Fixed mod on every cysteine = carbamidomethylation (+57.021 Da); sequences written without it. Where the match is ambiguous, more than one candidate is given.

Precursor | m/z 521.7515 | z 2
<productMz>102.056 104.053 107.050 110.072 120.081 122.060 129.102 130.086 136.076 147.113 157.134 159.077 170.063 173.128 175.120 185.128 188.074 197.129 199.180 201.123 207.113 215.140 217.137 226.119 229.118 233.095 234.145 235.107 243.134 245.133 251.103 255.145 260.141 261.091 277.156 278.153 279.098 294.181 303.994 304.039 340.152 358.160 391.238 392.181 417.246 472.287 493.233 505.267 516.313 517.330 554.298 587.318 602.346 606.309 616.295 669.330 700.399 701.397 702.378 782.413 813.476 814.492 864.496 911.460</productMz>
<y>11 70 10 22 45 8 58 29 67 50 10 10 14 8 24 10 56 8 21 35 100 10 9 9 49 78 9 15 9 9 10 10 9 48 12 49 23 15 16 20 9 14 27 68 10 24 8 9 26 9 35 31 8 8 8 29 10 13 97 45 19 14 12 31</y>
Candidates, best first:
- MEIDYLMK (99%)
Formula: C46H75N9O14S2; Error: +0.9 ppm; Matched intensity: 45%; Backbone bonds with an ion: 7 of 7; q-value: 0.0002; Organism: Helicobacter cinaedi
Annotated peaks: 102.06 immonium E, 104.05 immonium M, 129.10 y1-H2O, 130.09 y1-NH3, 136.08 immonium Y, 147.11 y1, 233.10 a2, 260.14 y2-H2O, 261.09 b2, 278.15 y2, 340.15 internal EID-H2O, 358.16 internal EID, 391.24 y3, 392.18 internal IDY, 505.27 internal IDYL, 554.30 y4, 669.33 y5, 782.41 y6, 911.46 y7

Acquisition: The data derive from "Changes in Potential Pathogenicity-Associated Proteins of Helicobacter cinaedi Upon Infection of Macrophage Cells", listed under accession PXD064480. The sample was obtained from Helicobacter cinaedi CCUG 18818 = ATCC BAA-847. Sample details: strain: ATCC BAA-847. Proteins were proteolysed with trypsin. The instrument in this experiment was Q Exactive HF.